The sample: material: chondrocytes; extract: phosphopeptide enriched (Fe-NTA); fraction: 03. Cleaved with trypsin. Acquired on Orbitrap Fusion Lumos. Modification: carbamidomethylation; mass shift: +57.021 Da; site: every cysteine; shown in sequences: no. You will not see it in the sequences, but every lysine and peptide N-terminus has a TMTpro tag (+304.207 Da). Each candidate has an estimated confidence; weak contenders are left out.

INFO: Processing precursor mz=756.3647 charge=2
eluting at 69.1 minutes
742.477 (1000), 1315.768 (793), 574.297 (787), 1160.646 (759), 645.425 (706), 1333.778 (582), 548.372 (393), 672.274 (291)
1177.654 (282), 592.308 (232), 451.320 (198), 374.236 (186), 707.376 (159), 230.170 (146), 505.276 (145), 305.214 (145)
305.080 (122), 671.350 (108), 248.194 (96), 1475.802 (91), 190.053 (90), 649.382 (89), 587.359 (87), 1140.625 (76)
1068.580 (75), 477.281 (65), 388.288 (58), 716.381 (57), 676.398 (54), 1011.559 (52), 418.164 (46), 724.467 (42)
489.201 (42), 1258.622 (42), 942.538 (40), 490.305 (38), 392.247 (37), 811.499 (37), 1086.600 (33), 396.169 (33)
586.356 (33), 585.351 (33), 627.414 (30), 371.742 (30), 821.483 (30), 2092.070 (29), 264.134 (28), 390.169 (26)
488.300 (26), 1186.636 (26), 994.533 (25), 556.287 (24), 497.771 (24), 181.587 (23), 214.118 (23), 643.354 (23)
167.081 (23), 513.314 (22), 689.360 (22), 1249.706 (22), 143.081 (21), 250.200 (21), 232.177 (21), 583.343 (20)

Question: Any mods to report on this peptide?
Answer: Yes, namely phosphorylation on S1 and phosphorylation on S3.

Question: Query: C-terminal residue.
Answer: Lysine (K).

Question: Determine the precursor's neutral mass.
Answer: 1510.715 Da [(m/z − 1.00728) × 2].

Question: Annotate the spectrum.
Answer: 451.320 -> y1, 548.372 -> y2, 645.425 -> y3, 742.477 -> y4, 371.742 -> y4++, 627.414 -> y3-H2O, 724.467 -> y4-H2O, 811.499 -> y5-H3PO4, 942.538 -> y6-H3PO4, 505.276 -> b2-H3PO4, 672.274 -> b3-H3PO4, 707.376 -> precursor-H3PO4++, 305.214 -> tag ion

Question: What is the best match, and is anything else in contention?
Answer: S(+79.97)MS(+79.97)PPPK [high, 99%]